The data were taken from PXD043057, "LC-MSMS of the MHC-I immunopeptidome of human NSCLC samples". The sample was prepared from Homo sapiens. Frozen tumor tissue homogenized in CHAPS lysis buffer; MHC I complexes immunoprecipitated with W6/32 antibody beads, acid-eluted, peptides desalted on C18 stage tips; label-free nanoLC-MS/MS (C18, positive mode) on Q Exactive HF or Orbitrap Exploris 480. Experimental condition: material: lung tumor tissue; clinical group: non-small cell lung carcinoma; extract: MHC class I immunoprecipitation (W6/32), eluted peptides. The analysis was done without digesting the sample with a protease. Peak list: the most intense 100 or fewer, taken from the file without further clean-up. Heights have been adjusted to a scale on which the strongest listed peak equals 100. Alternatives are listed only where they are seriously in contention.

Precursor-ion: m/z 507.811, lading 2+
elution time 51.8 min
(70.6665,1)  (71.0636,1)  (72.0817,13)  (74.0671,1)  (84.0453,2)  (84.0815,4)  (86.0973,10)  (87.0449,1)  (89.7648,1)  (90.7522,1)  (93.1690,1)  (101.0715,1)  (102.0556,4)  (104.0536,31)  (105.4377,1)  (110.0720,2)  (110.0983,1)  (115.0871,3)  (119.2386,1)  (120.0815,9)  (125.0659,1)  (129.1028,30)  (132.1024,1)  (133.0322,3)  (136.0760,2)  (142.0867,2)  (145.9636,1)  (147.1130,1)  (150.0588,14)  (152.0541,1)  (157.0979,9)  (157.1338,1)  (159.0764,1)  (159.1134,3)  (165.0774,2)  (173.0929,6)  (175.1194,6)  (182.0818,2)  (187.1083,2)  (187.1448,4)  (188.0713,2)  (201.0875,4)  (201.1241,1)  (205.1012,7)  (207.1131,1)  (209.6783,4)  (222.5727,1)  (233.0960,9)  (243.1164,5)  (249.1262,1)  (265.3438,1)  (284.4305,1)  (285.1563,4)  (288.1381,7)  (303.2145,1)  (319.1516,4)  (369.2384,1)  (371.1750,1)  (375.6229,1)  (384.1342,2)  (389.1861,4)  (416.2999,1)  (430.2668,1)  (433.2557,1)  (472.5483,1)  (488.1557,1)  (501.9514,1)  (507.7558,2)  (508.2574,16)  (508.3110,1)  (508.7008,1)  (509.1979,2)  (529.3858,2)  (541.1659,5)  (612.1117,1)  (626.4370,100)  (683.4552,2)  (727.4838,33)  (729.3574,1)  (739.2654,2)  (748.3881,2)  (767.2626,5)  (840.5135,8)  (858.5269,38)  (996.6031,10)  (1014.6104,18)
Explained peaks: 175.1194 y1 +R, 303.2145 y2 +K, 416.2999 y3 +I, 529.3858 y4 +L, 626.4370 y5 +P, 727.4838 y6 +T, 858.5269 y7 +M, 157.0979 b2 +GV, 288.1381 b3 +M, 389.1861 b4 +T, 371.1750 b4-H2O, 129.1028 a2, 1014.6104 precursor, 205.1012 int(MT-CO), 233.0960 int(MT), 72.0817 immonium V, 84.0815 immonium K-NH3, 86.0973 immonium L/I, 104.0536 immonium M
Possible identities:
1. GVMTPLIKR	99%
Monoisotopic mass: 1013.6056 Da | Explained intensity: 66% | From protein: Heat shock-related 70 kDa protein 2 (HSPA2, P54652) | Protein positions: 411-419 | Taxon: Homo sapiens | Residues the ladder does not order: G1-V2